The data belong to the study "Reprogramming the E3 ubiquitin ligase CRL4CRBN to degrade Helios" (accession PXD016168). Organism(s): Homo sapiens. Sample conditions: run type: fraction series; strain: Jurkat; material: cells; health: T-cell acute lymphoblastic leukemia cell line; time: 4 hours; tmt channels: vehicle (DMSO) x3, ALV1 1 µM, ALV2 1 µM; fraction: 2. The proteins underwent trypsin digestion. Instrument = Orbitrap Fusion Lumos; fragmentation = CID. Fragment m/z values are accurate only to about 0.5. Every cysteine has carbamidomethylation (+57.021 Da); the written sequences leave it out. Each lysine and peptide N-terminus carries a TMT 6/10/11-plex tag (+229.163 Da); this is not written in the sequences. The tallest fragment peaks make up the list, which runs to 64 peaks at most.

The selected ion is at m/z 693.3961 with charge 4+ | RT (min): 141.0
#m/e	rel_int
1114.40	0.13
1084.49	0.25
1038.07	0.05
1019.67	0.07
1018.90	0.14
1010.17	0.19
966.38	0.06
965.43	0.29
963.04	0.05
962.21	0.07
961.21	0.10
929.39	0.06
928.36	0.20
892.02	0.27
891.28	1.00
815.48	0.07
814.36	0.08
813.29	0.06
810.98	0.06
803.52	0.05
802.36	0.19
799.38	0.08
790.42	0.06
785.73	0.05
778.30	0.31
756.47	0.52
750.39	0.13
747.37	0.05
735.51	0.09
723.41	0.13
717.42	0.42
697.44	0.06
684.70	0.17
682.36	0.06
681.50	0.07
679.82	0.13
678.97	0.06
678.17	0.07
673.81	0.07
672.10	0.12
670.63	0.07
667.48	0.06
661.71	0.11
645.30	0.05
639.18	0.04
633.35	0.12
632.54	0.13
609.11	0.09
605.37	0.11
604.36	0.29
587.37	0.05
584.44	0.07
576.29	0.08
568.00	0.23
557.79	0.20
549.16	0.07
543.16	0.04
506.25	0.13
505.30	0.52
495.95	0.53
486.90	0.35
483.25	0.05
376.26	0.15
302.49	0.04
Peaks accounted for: y1 (376.26), y2 (505.30), y3 (604.36), y4 (735.51), y7 2+ (495.95), b3 (584.44), b4 (697.44), b8 2+ (568.00), b12 2+ (778.30), b14 2+ (891.28), b17 2+ (1018.90), b18 2+ (1084.49), y3-NH3 (587.37), y4-H2O (717.42), y2 13C (506.25), y3 13C (605.37)
Proposed peptide: LQLLPPSRPPPEPEPGTMVEK (prob. 99%)
Modified residues: only the fixed ones
Theoretical neutral mass: 2769.5505 Da
Precursor error: +1.7 ppm
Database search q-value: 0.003
Protein's organism: Homo sapiens
Order not fixed by the main ion series: L1-L3, P5-R8, P9-E12, P13-E14, P15-T17